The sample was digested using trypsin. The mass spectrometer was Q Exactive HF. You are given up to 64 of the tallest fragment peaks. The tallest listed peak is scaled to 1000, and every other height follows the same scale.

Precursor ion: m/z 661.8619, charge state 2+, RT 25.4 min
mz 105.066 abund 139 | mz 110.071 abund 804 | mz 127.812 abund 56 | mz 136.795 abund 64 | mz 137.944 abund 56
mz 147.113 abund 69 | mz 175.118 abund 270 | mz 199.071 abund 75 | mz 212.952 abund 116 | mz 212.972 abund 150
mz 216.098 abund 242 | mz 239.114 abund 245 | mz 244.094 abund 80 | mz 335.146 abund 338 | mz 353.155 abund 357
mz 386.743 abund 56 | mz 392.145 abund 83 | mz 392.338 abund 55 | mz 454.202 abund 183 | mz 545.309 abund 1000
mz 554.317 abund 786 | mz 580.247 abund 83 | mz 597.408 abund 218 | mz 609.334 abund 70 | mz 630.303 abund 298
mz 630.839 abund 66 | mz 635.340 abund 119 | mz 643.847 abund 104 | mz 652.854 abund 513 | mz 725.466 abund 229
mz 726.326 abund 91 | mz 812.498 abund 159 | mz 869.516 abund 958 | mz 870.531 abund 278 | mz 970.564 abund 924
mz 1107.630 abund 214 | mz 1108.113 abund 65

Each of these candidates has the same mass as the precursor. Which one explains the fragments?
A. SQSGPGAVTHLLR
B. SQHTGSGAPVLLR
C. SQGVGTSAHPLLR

SQHTGSGAPVLLR, candidate B. b and y ions with a match: 4 for A, 12 for B and 4 for C.

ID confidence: almost certain
Explained peaks: 175.118 -> y1; 597.408 -> y5; 725.466 -> y7; 812.498 -> y8; 869.516 -> y9; 970.564 -> y10; 1107.630 -> y11; 554.317 -> y11^2+; 216.098 -> b2; 353.155 -> b3; 454.202 -> b4; 726.326 -> b8; 545.309 -> y11-H2O^2+; 609.334 -> y12-H2O^2+; 199.071 -> b2-NH3; 335.146 -> b3-H2O; 580.247 -> b6-H2O; 652.854 -> precursor-H2O^2+; 239.114 -> internal HT; 110.071 -> immonium H